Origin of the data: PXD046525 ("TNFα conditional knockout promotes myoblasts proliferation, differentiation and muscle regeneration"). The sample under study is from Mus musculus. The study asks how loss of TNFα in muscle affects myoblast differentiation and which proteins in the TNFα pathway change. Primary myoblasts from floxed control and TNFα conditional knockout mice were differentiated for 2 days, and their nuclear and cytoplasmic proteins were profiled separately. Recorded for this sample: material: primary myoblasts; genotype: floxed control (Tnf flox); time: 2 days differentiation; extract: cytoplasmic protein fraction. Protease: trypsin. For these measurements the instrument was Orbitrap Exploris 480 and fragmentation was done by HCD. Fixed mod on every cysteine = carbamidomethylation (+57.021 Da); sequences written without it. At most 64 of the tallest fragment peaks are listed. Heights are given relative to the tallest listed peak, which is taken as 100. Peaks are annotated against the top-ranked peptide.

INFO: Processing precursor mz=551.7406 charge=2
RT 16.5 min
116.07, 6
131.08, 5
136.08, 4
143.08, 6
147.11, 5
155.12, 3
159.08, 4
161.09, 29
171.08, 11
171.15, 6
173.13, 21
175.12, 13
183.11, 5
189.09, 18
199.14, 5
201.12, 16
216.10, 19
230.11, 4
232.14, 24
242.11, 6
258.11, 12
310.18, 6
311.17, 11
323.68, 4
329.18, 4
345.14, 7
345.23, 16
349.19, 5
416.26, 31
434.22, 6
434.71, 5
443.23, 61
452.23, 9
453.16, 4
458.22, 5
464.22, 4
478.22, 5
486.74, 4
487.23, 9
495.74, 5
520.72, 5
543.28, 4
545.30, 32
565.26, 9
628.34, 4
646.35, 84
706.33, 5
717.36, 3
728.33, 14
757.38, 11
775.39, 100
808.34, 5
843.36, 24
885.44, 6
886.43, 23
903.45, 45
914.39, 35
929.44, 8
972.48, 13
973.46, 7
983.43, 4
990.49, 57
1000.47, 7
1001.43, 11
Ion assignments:
m/z 136.08: Imm-Y
m/z 147.11: y1
m/z 161.09: a2
m/z 171.08: b2-H2O
m/z 189.09: b2
m/z 242.11: b3-H2O
m/z 349.19: y3
m/z 464.22: y4
m/z 565.26: y5
m/z 728.33: y6
m/z 843.36: y7
m/z 914.39: y8
Sequence: TSADYTDAMK
Confidence: 99%
Calculated mass: 1101.4648 Da
Explained intensity: 18%
Backbone bonds with an ion: 7 of 9
Organism: Mus musculus
Order not shown by the fragments: T1-S2, A8-M9